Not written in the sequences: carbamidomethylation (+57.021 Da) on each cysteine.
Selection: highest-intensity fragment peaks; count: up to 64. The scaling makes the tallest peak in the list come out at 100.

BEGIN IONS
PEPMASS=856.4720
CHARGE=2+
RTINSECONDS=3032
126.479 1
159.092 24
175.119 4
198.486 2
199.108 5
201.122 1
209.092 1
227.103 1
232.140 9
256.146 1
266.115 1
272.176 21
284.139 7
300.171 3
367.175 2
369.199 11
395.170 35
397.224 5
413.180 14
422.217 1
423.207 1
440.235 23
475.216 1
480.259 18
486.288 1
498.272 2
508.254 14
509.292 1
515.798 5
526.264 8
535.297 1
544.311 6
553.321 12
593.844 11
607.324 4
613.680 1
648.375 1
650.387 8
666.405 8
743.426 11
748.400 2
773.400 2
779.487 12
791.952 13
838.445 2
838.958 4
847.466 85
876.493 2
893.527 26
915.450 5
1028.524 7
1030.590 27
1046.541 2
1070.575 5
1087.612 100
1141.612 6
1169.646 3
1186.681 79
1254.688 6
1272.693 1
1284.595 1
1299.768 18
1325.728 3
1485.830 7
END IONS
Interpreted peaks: {"y10": 1087.612, "precursor-H2O++": 847.466, "y11": 1186.681, "b3-H2O": 395.170, "y9": 1030.590, "y8": 893.527, "immonium W": 159.092, "y4": 440.235, "int(WI-CO)": 272.176, "y12": 1299.768, "b4-H2O": 508.254, "b3": 413.180, "y14++": 791.952, "y5": 553.321, "y7": 779.487, "y11++": 593.844, "y13++": 743.426, "y3": 369.199, "y2": 232.140, "y6": 666.405, "y12++": 650.387, "b4": 526.264, "y13": 1485.830, "int(PW)": 284.139, "b9-H2O": 1028.524, "b10-H2O": 1141.612, "y10++": 544.311, "b11-H2O": 1254.688, "b8-H2O": 915.450, "y10-NH3": 1070.575, "int(PWI)": 397.224, "y9++": 515.798, "a2": 199.108, "y1": 175.119, "b5-H2O": 607.324, "int(WI)": 300.171, "b12-H2O": 1325.728, "y11-NH3": 1169.646, "a4": 498.272, "b9": 1046.541, "int(GHNL)": 422.217, "y4-NH3": 423.207, "b2-H2O": 209.092, "b2": 227.103, "int(PW-CO)": 256.146}
Shortlist:
- EPWIVGHNLLIAHGR (99%)
Precursor mass error: -1.4 ppm | Intensity explained: 93% | Bond coverage: 14 of 14 | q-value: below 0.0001 | Protein's organism: Sordaria macrospora | Measured neutral mass: 1710.929 Da | Residues the ladder does not order: none

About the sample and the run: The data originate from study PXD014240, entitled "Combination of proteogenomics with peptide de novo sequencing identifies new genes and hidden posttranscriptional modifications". The origin of the sample is Sordaria macrospora. Peptides were produced with trypsin as the protease.